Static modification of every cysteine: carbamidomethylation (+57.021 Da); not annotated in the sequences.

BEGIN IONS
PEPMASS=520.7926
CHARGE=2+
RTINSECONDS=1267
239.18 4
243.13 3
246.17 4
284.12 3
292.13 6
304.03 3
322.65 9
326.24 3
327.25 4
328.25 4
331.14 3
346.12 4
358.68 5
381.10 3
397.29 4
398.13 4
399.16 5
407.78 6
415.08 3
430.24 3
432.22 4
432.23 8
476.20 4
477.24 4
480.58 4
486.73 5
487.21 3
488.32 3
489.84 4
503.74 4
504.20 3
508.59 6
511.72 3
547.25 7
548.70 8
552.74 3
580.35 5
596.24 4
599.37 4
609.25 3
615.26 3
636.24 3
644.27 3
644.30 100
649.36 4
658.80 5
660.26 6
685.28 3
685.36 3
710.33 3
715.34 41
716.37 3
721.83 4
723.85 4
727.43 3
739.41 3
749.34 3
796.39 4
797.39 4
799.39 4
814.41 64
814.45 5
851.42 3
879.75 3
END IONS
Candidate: LIVAPDADAR 0.99
Molecular formula: C45H77N13O15
Calculated mass: 1039.5662 Da
Cleavages seen: 5 of 9
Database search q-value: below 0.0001
From protein: Zinc transporter 7 (SLC30A7, Q8NEW0)
Taxon: Homo sapiens
Neutral mass: 1039.571 Da
Ions assigned:
284.12,internal APD
322.65,y6^2+
326.24,b3
397.29,b4
432.22,y4
547.25,y5
644.30,y6
715.34,y7
796.39,y8-H2O
797.39,y8-NH3
814.41,y8

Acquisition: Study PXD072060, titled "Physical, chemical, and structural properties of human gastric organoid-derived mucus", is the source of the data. Species in the dataset: Homo sapiens and Sus scrofa domesticus. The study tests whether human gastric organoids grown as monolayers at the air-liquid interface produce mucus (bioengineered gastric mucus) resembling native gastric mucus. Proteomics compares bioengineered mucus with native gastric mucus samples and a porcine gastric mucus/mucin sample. The peptides result from digestion with trypsin. Instrument of acquisition: Bruker Daltonics timsTOF series.